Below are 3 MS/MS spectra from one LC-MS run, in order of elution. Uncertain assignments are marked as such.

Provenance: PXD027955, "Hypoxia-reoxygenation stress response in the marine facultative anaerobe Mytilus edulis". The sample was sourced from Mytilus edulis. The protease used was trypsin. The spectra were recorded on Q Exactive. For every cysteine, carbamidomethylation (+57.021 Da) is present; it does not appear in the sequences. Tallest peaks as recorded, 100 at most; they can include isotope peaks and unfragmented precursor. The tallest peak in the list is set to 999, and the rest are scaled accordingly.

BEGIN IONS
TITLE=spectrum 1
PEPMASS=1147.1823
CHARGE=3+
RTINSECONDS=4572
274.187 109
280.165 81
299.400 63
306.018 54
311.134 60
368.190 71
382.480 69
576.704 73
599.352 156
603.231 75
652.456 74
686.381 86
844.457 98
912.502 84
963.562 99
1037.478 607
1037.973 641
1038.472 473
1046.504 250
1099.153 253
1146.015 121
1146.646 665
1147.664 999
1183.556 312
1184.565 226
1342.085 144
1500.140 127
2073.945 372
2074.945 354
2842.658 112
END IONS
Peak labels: y2+ at 274.187; b4-H2O+ at 311.134; y5+ at 599.352; y6+ at 686.381; y8+ at 844.457; y21++ at 1037.478; y21++ 13C at 1037.973; y21++ 13C2 at 1038.472; y10+ at 1046.504; y11+ at 1183.556; y11+ 13C at 1184.565; y21+ at 2073.945; y21+ 13C at 2074.945
Rank 1: GSPSLSTGAGGGGYTDPYGGGSESGVHSDASSPVEVR with an M+1 precursor
Conf.: 0.60
Other possibilities: none of these [0.40]
Neutral mass: 3438.525 Da (M+1 peak)

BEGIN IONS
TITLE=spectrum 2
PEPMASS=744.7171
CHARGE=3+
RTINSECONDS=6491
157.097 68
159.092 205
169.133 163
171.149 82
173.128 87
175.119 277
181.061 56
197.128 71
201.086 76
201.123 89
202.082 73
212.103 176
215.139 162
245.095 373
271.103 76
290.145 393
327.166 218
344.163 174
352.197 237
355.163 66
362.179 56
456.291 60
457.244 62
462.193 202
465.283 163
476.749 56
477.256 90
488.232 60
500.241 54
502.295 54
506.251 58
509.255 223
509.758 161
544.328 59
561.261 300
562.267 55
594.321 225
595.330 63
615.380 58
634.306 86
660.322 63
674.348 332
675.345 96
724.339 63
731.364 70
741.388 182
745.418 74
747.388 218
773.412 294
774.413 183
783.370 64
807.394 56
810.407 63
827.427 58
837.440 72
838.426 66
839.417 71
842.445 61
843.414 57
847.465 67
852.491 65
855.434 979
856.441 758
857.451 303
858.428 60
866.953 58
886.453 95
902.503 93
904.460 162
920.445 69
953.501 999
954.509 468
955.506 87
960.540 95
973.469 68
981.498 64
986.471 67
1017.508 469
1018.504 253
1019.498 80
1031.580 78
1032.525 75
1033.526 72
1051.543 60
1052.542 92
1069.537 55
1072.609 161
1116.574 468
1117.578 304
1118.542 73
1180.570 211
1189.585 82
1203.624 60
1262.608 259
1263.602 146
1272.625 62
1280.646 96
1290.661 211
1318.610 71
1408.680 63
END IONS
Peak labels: VG internal at 157.097; y1+ at 175.119; b2-H2O+ at 197.128; NP internal at 212.103; b2+ at 215.139; PM(+15.99) internal at 245.095; y2+ at 290.145; PM(+15.99)V internal at 344.163; b3+ at 352.197; PVYP internal at 457.244; y4+ at 462.193; b4+ at 465.283; b8++ at 476.749; y9-CH4SO++ at 477.256; y9-H2O++ at 500.241; y9++ at 509.255; y9++ 13C at 509.758; y5+ at 561.261; y5+ 13C at 562.267; b5+ at 594.321; b5+ 13C at 595.330; y6+ at 674.348; b6+ at 741.388; y7+ at 773.412; y7+ 13C at 774.413; y14-H2O++ at 810.407; b14-NH3++ at 827.427; b7-H2O+ at 837.440; b7-NH3+ at 838.426; b7+ at 855.434; b7+ 13C at 856.441; b7+ 13C2 at 857.451; y8+ at 920.445; y9-CH4SO+ at 953.501; y9-CH4SO+ 13C at 954.509; y9-CH4SO+ 13C2 at 955.506; y9+ at 1017.508; y9+ 13C at 1018.504; y9+ 13C2 at 1019.498; b9+ at 1051.543; b9+ 13C at 1052.542; y10+ at 1180.570; y11-NH3+ at 1262.608; y11-NH3+ 13C at 1263.602
Rank 1: LTHIEFNPVYPM(+15.99)VIVGDDR with an M+1 precursor
Conf.: 0.85
Other possibilities: none of these [0.15]
Formula: C101H155N25O30S; Monoisotopic mass: 2230.1092 Da; Cleavages seen: 16 of 18; Neutral mass: 2231.129 Da (M+1 peak); Stretches of unproven order: L1-T2, G16-D17

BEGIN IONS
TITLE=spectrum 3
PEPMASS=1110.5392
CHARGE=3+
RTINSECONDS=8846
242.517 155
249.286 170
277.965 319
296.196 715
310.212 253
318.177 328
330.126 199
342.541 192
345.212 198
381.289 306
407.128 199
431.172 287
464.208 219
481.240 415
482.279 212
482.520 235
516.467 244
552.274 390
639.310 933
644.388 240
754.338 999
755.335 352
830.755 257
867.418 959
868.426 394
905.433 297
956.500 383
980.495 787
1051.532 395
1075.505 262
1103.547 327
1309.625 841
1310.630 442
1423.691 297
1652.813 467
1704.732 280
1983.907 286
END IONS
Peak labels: PVV internal at 296.196; b3+ at 310.212; y3+ at 318.177; EEA internal at 330.126; y4-NH3+ at 464.208; y4+ at 481.240; PVVW internal at 482.279; y5+ at 552.274; y6+ at 639.310; y7+ at 754.338; y7+ 13C at 755.335; y8+ at 867.418; y8+ 13C at 868.426; y9+ at 980.495; y10+ at 1051.532; y12+ at 1309.625; y12+ 13C at 1310.630; y15+ at 1652.813; y18+ at 1983.907
Rank 1: IPVVWMEVFKDN(+0.98)TDETLEEAILDSAYNGK with an M+2 precursor
Conf.: 0.75
Other possibilities: IPVVWMEVFKDNTDETLEEAILDSAYNGK with an M+3 precursor [0.10]
The 1 Da shift has two readings: isotope or deamidation.
Neutral mass: 3328.596 Da (M+2 peak)